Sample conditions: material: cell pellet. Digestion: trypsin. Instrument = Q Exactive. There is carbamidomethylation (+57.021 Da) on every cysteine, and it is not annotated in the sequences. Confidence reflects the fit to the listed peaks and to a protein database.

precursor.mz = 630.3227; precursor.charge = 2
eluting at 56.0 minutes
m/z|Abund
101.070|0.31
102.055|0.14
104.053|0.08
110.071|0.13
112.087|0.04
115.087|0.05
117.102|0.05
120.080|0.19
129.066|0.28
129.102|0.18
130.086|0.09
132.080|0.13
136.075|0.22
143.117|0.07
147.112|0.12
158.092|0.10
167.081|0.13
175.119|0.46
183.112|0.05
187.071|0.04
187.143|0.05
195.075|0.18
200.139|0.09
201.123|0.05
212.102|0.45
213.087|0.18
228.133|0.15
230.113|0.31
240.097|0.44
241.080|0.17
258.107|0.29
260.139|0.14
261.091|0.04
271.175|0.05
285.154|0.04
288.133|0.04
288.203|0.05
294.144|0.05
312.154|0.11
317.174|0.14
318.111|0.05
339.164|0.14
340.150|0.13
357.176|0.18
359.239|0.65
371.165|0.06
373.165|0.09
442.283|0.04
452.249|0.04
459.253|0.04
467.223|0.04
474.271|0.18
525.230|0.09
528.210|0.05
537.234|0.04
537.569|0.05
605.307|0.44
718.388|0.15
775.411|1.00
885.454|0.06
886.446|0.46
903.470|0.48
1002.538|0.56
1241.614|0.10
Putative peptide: QEVQGIMDALR
Confidence in the match: 99%
Molecular formula: C52H90N16O18S | Theoretical neutral mass: 1258.6340 Da | Bonds covered: 8 of 10 | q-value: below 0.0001 | Residues whose order the peaks leave open: Q1-E2, M7-D8
Fragment annotation: 175.119 is y1 | 288.203 is y2 | 359.239 is y3 | 605.307 is y5 | 718.388 is y6 | 775.411 is y7 | 903.470 is y8 | 1002.538 is y9 | 258.107 is b2 | 357.176 is b3 | 158.092 is y1-NH3 | 271.175 is y2-NH3 | 885.454 is y8-H2O | 886.446 is y8-NH3 | 240.097 is b2-H2O | 241.080 is b2-NH3 | 339.164 is b3-H2O | 340.150 is b3-NH3 | 467.223 is b4-H2O | 525.230 is b5-NH3 | 101.070 is a1 | 230.113 is a2 | 187.071 is internal DA | 200.139 is internal VQ-CO | 228.133 is internal VQ | 285.154 is internal VQG | 318.111 is internal MDA | 102.055 is imm(E) | 104.053 is imm(M) | 112.087 is imm(R-NH3)